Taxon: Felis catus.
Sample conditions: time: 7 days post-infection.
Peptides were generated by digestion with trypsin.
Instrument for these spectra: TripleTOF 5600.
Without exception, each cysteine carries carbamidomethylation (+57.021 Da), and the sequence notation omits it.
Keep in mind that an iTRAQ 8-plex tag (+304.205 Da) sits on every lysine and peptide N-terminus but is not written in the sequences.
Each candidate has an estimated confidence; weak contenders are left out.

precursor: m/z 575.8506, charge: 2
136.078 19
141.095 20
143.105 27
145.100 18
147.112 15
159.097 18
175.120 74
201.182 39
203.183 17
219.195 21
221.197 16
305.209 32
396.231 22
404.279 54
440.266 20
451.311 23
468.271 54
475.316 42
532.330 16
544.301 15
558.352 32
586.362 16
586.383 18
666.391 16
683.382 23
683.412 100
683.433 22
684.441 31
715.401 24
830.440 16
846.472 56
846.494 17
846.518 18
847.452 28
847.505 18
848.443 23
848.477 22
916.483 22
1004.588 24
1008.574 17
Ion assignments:
175.12: y1 +R
586.36: y5
683.41: y6 +P
468.27: b1 +Y
666.39: y6-NH3
846.47: b5-NH3
136.08: imm(Y)
Putative peptide: YPGIQIR
Match probability: 60%
Close rivals: YPAARLR - 25%
Different peptides fit this precursor.
Observed mass: 1149.687 Da